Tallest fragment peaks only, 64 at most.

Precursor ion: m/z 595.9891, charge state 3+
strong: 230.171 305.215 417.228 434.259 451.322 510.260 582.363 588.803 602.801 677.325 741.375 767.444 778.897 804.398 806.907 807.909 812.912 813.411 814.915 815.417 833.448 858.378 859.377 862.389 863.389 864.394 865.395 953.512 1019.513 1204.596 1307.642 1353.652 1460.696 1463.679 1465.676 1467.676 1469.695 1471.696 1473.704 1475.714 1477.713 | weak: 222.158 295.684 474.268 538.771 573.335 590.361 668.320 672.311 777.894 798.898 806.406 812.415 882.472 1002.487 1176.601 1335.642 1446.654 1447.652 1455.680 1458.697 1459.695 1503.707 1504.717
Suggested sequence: [+304.2071]-ERQDADGQMK[+304.2071] (0.99)
Calculated monoisotopic mass: 1784.9336 Da
Protein match: Rho-associated protein kinase 2 (Rock2, P70336)
Location: 851-860
Protein's organism: Mus musculus
Precursor neutral mass: 1784.945 Da
Peak annotations:
295.68: b2²⁺
305.22: whole tag
417.23: b4²⁺
434.26: b1
451.32: y1
510.26: b6²⁺
538.77: b7²⁺
573.34: b2-NH3
582.36: y2
590.36: b2
602.80: b8²⁺
668.32: b9²⁺
767.44: y4
833.45: b4
882.47: y5
953.51: y6
1002.49: b6-NH3
1019.51: b6
1176.60: a8
1204.60: b8
1307.64: a9
1335.64: b9

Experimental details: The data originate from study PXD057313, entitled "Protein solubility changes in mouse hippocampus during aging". The sample originates from Mus musculus. Experimental condition: run type: fraction series; material: hippocampus; fraction: 27. The enzyme used for digestion was trypsin. MS instrument: Orbitrap Exploris 480 | fragmentation: HCD.